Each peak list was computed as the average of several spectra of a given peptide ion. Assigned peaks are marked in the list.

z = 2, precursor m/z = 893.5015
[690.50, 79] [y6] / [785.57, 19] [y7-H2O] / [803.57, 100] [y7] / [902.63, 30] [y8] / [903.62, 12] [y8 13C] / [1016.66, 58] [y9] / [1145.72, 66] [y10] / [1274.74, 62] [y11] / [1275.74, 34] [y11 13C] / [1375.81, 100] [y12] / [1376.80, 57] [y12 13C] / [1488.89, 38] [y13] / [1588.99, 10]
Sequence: VVVLTEENVISSLDLR
Match confidence: very strong
Modifications: none
Chemical formula: C78H136N20O27
Monoisotopic mass: 1784.9884 Da
Intensity explained: 98%
Bonds covered: 8 of 15

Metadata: The sample is from Zea mays. MS/MS fragmentation: HCD. Fragment m/z values are accurate only to about 0.5.